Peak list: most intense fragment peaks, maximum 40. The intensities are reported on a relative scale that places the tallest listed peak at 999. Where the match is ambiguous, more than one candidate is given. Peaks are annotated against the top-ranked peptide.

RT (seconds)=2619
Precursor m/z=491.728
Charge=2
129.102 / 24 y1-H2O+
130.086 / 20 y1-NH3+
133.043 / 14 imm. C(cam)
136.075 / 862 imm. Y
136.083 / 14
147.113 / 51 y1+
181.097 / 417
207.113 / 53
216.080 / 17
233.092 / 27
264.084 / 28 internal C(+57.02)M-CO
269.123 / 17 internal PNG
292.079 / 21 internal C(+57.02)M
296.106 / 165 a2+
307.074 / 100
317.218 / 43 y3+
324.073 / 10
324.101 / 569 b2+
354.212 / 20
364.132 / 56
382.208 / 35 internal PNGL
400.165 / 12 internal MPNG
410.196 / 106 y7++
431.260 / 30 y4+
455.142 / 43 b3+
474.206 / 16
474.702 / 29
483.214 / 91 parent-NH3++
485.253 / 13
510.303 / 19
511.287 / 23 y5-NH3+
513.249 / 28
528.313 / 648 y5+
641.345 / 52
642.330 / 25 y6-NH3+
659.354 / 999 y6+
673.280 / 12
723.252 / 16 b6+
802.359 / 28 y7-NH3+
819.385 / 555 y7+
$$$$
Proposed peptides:
1) YC(+57.02)MPNGLK (0.99)
Modifications: carbamidomethylation on C2; Molecular formula: C42H67N11O12S2; Calculated mass: 981.4412 Da; Matched intensity: 83%; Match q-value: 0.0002

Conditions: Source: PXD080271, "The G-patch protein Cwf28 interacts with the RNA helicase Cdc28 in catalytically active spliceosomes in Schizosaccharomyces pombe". The sample originates from Schizosaccharomyces pombe. Sample details: strain: h- cwf28-TAP::KanMX4; genotype: Cwf28 C-terminally TAP-tagged; material: tandem affinity purification eluate from cells; treatment: bait: Cwf28-TAP; medium: YE + 5S, 32 °C; extract: tandem affinity purification, tryptic digest. The proteins had been digested by trypsin. Note that the data were acquired on LTQ Orbitrap Elite with HCD fragmentation.